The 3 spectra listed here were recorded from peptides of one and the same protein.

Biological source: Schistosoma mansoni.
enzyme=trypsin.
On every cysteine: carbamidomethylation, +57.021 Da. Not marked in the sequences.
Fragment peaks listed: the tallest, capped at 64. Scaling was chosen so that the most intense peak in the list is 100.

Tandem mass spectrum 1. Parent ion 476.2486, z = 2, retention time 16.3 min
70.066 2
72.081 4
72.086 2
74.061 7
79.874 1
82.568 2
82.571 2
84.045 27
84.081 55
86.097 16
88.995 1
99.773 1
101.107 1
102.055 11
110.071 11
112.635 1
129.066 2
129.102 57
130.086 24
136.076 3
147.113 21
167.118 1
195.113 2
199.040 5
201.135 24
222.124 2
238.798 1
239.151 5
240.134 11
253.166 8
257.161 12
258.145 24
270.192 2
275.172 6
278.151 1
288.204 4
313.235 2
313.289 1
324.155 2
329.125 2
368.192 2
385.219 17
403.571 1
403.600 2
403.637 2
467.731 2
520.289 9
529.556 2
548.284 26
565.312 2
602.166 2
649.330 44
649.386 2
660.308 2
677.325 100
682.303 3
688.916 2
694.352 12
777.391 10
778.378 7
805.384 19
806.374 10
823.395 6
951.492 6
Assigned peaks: 147.113 is y1; 275.172 is y2; 682.303 is y5; 270.192 is b2; 385.219 is b3; 548.284 is b4; 677.325 is b5; 805.384 is b6; 129.102 is y1-18; 130.086 is y1-17; 257.161 is y2-18; 258.145 is y2-17; 253.166 is b2-17; 368.192 is b3-17; 520.289 is a4; 649.330 is a5; 777.391 is a6; 467.731 is parent-17^2; 951.492 is parent; 84.045 is immonium E-18; 84.081 is immonium K-17; 86.097 is immonium L/I; 101.107 is immonium K; 102.055 is immonium E; 136.076 is immonium Y
Likeliest peptide: LRDYEQK
Certainty: 99%
Alternative assignments: n/a

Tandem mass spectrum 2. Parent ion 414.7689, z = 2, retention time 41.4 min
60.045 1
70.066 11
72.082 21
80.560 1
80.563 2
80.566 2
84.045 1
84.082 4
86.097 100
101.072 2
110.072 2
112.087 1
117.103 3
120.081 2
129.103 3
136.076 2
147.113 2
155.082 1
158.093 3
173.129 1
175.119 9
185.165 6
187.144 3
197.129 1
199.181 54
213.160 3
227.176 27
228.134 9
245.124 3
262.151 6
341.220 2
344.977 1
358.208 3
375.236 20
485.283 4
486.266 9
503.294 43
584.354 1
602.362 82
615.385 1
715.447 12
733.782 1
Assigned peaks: 175.119 is y1; 262.151 is y2; 375.236 is y3; 503.294 is y4; 602.362 is y5; 715.447 is y6; 227.176 is b2; 158.093 is y1-17; 245.124 is y2-17; 358.208 is y3-17; 485.283 is y4-18; 486.266 is y4-17; 584.354 is y5-18; 199.181 is a2; 185.165 is LV-28 internal; 213.160 is LV internal; 228.134 is VQ internal; 341.220 is LVQ internal; 60.045 is immonium S; 72.082 is immonium V; 84.045 is immonium Q-17; 86.097 is immonium L/I; 101.072 is immonium Q; 112.087 is immonium R-17
Likeliest peptide: LLVQLSR
Certainty: 99%
Alternative assignments: n/a

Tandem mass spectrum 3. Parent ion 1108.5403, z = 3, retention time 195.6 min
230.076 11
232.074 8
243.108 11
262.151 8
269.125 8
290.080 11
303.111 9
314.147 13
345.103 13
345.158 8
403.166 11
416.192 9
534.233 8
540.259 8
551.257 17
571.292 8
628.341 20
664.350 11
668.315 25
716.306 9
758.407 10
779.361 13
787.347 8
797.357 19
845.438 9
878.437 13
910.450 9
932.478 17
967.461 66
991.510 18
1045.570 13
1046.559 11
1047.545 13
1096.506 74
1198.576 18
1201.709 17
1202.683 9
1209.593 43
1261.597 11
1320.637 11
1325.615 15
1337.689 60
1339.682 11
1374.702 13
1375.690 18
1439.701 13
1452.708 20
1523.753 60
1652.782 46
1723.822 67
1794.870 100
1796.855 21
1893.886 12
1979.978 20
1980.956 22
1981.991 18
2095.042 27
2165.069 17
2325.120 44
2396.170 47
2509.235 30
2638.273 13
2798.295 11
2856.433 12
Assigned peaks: 540.259 is y4; 668.315 is y5; 797.357 is y6; 910.450 is y7; 967.461 is y8; 1096.506 is y9; 1209.593 is y10; 1337.689 is y11; 1452.708 is y12; 1523.753 is y13; 1652.782 is y14; 1723.822 is y15; 1794.870 is y16; 1980.956 is y18; 1047.545 is y19^2; 2165.069 is y20; 2325.120 is y21; 2396.170 is y22; 1198.576 is y22^2; 2509.235 is y23; 2638.273 is y24; 2798.295 is y25; 779.361 is y6-18; 1320.637 is y11-17; 1325.615 is b14-18; 232.074 is AC internal; 243.108 is AGGG internal; 290.080 is CE internal; 303.111 is ACA internal; 345.158 is IAC internal; 403.166 is CEI internal; 416.192 is IACA internal
Likeliest peptide: VIAGGGACEIACALSVAAEADKIEGLEQYAMR
Certainty: 99%
Alternative assignments: n/a

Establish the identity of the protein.
T-complex protein 1 subunit epsilon (G4VF75).

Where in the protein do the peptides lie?
LLVQLSR (95-101), LRDYEQK (282-288), VIAGGGACEIACALSVAAEADKIEGLEQYAMR (423-454).

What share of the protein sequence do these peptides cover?
46 of its 545 residues (8%).